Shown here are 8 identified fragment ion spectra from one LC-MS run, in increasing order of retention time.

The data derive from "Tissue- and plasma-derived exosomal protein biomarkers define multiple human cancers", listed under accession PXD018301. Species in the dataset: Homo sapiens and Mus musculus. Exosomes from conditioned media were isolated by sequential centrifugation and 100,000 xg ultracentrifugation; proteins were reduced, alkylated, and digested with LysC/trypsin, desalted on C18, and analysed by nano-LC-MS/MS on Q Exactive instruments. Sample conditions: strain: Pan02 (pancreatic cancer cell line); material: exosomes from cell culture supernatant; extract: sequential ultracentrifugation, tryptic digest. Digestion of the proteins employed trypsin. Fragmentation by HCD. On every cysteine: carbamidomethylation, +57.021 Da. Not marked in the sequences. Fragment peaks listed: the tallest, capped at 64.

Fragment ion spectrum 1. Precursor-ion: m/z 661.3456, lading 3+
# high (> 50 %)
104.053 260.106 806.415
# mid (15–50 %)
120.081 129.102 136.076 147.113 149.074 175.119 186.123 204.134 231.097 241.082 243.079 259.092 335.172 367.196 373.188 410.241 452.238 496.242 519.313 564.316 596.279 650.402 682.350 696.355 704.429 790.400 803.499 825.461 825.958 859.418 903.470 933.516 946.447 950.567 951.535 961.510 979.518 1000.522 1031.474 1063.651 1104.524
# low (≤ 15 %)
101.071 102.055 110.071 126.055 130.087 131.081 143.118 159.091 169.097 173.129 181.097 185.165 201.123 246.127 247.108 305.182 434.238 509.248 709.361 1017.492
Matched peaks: 101.071: a1, 102.055: Imm-E, 129.102: y1-H2O, 130.087: y1-NH3, 136.076: Imm-Y, 147.113: y1, 186.123: y2-H2O, 204.134: y2, 367.196: y3, 410.241: b4-NH3, 496.242: y4, 509.248: y9++, 564.316: b6-NH3, 696.355: y6, 859.418: y7, 946.447: y8, 1017.492: y9, 1104.524: y10
Assignment: QGKLPGPTVSASYSLEYGK
Match confidence: 0.99
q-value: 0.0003
Source protein: Adenine phosphoribosyltransferase (Aprt, P08030)
Position in protein: 89-107

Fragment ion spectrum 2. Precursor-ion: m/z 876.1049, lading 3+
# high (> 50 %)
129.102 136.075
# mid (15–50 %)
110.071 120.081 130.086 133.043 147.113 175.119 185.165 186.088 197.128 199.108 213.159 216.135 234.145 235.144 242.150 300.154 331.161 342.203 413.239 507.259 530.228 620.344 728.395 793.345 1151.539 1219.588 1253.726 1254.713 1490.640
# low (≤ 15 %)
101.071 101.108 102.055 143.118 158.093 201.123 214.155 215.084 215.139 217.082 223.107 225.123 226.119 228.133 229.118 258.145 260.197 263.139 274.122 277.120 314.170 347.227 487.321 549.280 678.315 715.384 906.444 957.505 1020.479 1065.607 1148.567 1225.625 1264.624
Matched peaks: 101.108: a1, 102.055: Imm-E, 129.102: y1-H2O, 130.086: y1-NH3, 133.043: Imm-C(cam), 136.075: Imm-Y, 147.113: y1, 199.108: b2-NH3, 216.135: b2, 234.145: y2, 331.161: b3, 347.227: y3, 507.259: y4, 620.344: y5
Assignment: KSDPVVSYRETVSEESNVLCLSK
Match confidence: 0.90
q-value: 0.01
Likely also present: LVEALCAEHQINLIK [z=2] - 213.159: b2, 260.197: y2, 342.203: b3, 413.239: b4, 487.321: y4, 1065.607: y9

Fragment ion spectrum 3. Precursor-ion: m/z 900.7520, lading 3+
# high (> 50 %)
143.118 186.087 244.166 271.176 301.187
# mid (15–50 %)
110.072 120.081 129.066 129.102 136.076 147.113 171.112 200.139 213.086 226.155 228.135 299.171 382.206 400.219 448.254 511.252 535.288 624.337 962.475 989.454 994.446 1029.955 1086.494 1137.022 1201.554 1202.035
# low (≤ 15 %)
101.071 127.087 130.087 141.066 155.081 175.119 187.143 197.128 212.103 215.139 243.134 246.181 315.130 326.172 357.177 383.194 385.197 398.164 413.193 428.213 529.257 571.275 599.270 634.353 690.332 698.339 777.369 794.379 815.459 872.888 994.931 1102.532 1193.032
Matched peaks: 101.071: a2, 120.081: Imm-F, 127.087: int GP-CO, 129.066: b2, 129.102: y1-H2O, 130.087: y1-NH3, 136.076: Imm-Y, 143.118: int GI-CO, 147.113: y1, 155.081: int GP, 171.112: int GI, 186.087: b3, 187.143: int TI-CO, 197.128: int TI-H2O, 215.139: int TI, 226.155: y2-H2O, 228.135: int GGI, 243.134: int IE, 244.166: y2, 271.176: a4, 299.171: b4, 301.187: y3, 315.130: int ANE, 357.177: int GGIE, 400.219: a5, 428.213: b5, 448.254: y4, 511.252: b6-H2O, 529.257: b6, 535.288: y5, 624.337: b7-H2O, 634.353: y6, 690.332: y12++, 794.379: y7, 872.888: y15++, 962.475: y9, 994.446: y17++, 1029.955: y18++, 1086.494: y19++, 1137.022: y20++, 1193.032: y21-NH3++
Assignment: AGGIETIANEYSDRCTPACVSFGPK
Match confidence: 0.99
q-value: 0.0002
Source protein: Heat shock 70 kDa protein 4 (Hspa4, Q61316)
Position in protein: 20-44

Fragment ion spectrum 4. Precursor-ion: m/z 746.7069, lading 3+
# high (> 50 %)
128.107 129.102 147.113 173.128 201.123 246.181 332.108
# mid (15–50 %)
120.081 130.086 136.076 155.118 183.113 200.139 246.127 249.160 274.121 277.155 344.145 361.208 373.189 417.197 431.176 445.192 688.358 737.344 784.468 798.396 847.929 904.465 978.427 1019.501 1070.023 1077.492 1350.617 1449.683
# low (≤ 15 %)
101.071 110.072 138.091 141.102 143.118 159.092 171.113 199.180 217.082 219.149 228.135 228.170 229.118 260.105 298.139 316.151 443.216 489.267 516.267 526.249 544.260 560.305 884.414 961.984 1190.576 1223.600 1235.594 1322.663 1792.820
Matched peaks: 101.071: Imm-Q, 129.102: y1-H2O, 130.086: y1-NH3, 136.076: Imm-Y, 147.113: y1, 173.128: a2, 183.113: b2-H2O, 201.123: b2, 217.082: int TD, 228.170: y2-H2O, 229.118: int DL, 246.127: int CL-CO, 246.181: y2, 260.105: int VC, 274.121: int CL, 298.139: b3-H2O, 316.151: b3, 332.108: int TDD, 344.145: int DDL, 361.208: y3, 373.189: int LVC, 431.176: b4, 443.216: int DDLV, 445.192: int TDDL, 489.267: y4, 516.267: a5, 526.249: b5-H2O, 544.260: b5, 560.305: y5, 688.358: y6, 798.396: y13++, 847.929: y14++, 904.465: y15++, 961.984: y16++, 1019.501: y17++, 1070.023: y18++, 1223.600: y10, 1322.663: y11
Assignment: VTDDLVCLVYRTDQAQDVK
Match confidence: 0.99
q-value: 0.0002
Source protein: Signal recognition particle 9 kDa protein (Srp9, P49962)
Position in protein: 42-60

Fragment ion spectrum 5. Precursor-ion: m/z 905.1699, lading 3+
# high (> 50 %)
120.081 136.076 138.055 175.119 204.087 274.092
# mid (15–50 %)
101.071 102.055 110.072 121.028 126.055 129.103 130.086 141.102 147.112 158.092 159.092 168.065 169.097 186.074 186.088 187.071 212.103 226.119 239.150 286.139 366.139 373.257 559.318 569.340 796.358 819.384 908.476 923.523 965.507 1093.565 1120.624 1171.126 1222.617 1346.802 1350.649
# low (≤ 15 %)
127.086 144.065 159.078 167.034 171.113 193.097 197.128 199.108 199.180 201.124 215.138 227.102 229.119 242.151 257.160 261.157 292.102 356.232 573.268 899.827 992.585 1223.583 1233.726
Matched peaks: 101.071: Imm-Q, 102.055: Imm-E, 120.081: b2-NH3++, 136.076: Imm-Y, 158.092: y1-NH3, 175.119: y1, 239.150: b2-NH3, 257.160: y2-NH3, 286.139: int VGE, 356.232: y3-NH3, 373.257: y3, 559.318: y5, 569.340: b9++, 908.476: y8, 965.507: y9, 992.585: b8-NH3, 1093.565: y10, 1171.126: b20++, 1222.617: y11, 1233.726: b10-NH3, 1346.802: b11-NH3, 1350.649: y12
Assignment: VRLLREELQLLQEQGSYVGEVVR
Match confidence: 0.90
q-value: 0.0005

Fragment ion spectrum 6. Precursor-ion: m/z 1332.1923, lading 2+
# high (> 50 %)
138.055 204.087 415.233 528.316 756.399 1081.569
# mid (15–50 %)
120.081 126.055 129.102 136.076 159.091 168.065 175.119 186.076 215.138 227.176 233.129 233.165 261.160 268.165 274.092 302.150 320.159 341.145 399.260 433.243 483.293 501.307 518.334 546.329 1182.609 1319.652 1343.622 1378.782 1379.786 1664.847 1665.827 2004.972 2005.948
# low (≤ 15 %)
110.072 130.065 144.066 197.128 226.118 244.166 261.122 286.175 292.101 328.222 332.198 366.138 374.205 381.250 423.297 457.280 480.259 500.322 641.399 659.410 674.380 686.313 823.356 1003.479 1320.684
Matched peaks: 110.072: Imm-H, 120.081: Imm-F, 136.076: Imm-Y, 175.119: y1, 197.128: int TL-H2O, 215.138: int TL, 226.118: int PQ, 227.176: int LL, 233.165: a2, 261.160: b2, 268.165: int ATL-H2O, 286.175: int ATL, 302.150: int FAT-H2O, 320.159: int FAT, 328.222: int TLL, 332.198: b3, 341.145: int PQD, 399.260: int ATLL, 415.233: b4-H2O, 433.243: b4, 480.259: y4, 518.334: a5, 528.316: b5-H2O, 546.329: b5, 641.399: b6-H2O, 659.410: b6, 686.313: int PQDPTF, 756.399: y6, 1081.569: y9, 1182.609: y10, 1319.652: y11, 1664.847: y14, 2004.972: y17
Assignment: LFATLLPQDPTFHTPLDLYAYAR
Match confidence: 0.99
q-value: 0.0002
Source protein: Galectin-3-binding protein (Lgals3bp, Q07797)
Position in protein: 246-268

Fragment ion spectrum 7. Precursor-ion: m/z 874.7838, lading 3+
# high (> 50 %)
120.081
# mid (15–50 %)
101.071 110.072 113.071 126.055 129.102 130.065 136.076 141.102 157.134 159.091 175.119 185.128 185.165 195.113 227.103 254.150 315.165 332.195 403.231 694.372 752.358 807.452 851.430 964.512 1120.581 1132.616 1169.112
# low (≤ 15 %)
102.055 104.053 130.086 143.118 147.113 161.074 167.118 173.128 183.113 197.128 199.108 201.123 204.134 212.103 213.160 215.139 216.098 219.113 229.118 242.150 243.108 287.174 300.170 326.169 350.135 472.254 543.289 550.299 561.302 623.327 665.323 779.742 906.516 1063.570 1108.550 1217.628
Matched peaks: 101.071: Imm-Q, 102.055: Imm-E, 104.053: Imm-M, 120.081: Imm-F, 159.091: Imm-W, 161.074: a2, 175.119: y1, 326.169: int PEV, 623.327: y5, 694.372: y6, 779.742: y20+++, 807.452: y7, 906.516: y8, 1120.581: y19++, 1132.616: y10, 1169.112: y20++, 1217.628: y21++
Assignment: GMPPPSNWRQPELPEVIAMLGFR
Match confidence: 0.90
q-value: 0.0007

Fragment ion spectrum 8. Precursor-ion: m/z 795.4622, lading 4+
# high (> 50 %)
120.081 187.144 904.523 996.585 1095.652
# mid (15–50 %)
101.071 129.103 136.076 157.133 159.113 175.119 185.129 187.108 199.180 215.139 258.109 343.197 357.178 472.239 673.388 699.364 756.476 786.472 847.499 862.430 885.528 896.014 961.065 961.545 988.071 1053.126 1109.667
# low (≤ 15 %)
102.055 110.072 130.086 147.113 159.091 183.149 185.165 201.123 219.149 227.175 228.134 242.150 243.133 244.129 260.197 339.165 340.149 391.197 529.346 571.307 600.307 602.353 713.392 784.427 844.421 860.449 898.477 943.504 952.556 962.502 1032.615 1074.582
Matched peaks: 101.071: Imm-Q, 102.055: Imm-E, 136.076: Imm-Y, 157.133: int IA-CO, 175.119: y1, 185.129: int IA, 187.144: a2, 199.180: int LI-CO, 201.123: int TV, 215.139: b2, 227.175: int LI, 228.134: int LN, 242.150: int IQ, 243.133: int LE, 258.109: int QE, 339.165: int QEV-H2O, 343.197: b3, 357.178: int QEV, 391.197: int VAGY, 472.239: b4, 529.346: y4, 571.307: b5, 699.364: b7, 756.476: y6, 844.421: b8-H2O, 847.499: y14++, 862.430: b8, 896.014: y15-NH3++, 904.523: y15++, 952.556: y16-NH3++, 961.065: y16++, 988.071: y17-NH3++, 996.585: y17++, 1053.126: y18++, 1074.582: b10, 1095.652: y9, 1109.667: y19++
Assignment: TIQEVAGYVLIALNTVERIPLENLQIIR
Match confidence: 0.99
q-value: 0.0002